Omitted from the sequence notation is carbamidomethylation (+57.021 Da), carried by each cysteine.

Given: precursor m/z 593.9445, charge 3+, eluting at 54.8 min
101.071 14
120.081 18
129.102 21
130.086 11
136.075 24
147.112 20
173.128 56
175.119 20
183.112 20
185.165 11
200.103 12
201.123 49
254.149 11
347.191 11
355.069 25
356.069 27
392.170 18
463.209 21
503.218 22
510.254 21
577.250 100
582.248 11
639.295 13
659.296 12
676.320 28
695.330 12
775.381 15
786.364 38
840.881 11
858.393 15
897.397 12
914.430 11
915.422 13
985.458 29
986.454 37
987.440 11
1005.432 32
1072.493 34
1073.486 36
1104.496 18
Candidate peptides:
1) VTDEHIYM(ox)VVNAGCR (0.99)
PTMs: oxidation on M8 | Chemical formula: C74H118N22O25S2 | Calculated monoisotopic mass: 1778.8080 Da | Error: +2.1 ppm | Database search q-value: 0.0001 | Source protein: Aminomethyltransferase, mitochondrial (AXG93_1474s1190, A0A176WBQ4) | Residues: 565-579 | Measured neutral mass: 1778.812 Da | Order taken from the database: D3-H5, G13-C14
Interpreted peaks: y5+ = 577.250 | a2+ = 173.128 | b2+ = 201.123 | b8+ = 1005.432 | y6+ = 676.320 | Imm-Y = 136.075 | b8++ = 503.218 | y4+ = 463.209 | y1+ = 175.119 | b2-H2O+ = 183.112 | y3+ = 392.170 | b9+ = 1104.496 | b7+ = 858.393 | y7+ = 775.381 | b6+ = 695.330 | y6-NH3+ = 659.296 | b5+ = 582.248 | y14++ = 840.881 | b8-H2O+ = 987.440

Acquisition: The material is from Marchantia polymorpha. Experimental condition: run type: fraction series; material: thallus with rhizoids; pooled conditions: Tak-1, Tak-2, Mpfer-1, Mpmri-1; extract: strong cation exchange fractionation; fraction: SCX fraction 6. Proteins were cut into peptides with trypsin. Precursors were fragmented using HCD; instrument: Q Exactive Plus.